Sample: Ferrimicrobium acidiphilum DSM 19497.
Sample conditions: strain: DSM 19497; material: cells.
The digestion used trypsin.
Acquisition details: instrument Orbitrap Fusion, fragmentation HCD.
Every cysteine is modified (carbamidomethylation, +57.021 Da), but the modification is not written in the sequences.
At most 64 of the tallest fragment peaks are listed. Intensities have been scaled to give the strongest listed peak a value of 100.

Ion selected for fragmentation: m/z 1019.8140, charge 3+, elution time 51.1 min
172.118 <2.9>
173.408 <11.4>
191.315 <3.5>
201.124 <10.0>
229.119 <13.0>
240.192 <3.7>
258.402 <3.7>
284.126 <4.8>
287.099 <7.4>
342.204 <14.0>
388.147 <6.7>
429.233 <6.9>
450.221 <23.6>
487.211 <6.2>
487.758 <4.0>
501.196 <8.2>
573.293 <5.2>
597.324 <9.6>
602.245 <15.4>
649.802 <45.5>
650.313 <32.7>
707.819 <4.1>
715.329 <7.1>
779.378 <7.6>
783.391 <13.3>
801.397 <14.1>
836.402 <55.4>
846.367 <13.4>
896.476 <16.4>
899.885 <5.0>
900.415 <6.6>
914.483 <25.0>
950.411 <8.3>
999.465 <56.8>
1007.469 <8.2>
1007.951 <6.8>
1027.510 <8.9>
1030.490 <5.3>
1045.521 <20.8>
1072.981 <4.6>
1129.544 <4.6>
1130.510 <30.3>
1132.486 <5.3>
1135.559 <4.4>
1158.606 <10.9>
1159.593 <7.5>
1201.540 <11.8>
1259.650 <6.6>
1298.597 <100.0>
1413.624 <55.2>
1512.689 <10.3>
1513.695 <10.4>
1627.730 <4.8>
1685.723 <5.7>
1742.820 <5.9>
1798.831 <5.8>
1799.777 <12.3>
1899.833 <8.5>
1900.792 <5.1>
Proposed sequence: DLISSVDALMLTGGGDVDPAMYGETVSSEK
Certainty: secure
PTMs: none
Formula: C129H209N31O50S2
Calculated mass: 3056.4206 Da
Intensity explained: 74%
Bonds covered: 18 of 29
Precursor neutral mass: 3056.420 Da
Residues whose order the peaks leave open: D1-L2, S5-A8, E24-V26, S27-K30
Annotation: 201.12 (a2) | 229.12 (b2) | 284.13 (int(DPA)) | 287.10 (int(GGGD)) | 342.20 (b3) | 429.23 (b4) | 450.22 (y4) | 597.32 (b6-H2O) | 649.80 (y12(2+)) | 779.38 (y7) | 783.39 (b8-H2O) | 801.40 (b8) | 836.40 (y8) | 896.48 (b9-H2O) | 899.89 (y18(2+)) | 914.48 (b9) | 950.41 (y19(2+)) | 999.47 (y9) | 1027.51 (b10-H2O) | 1045.52 (b10) | 1130.51 (y10) | 1158.61 (b11) | 1201.54 (y11) | 1259.65 (b12) | 1298.60 (y12) | 1413.62 (y13) | 1512.69 (y14) | 1513.70 (y14 13C) | 1627.73 (y15) | 1899.83 (y19)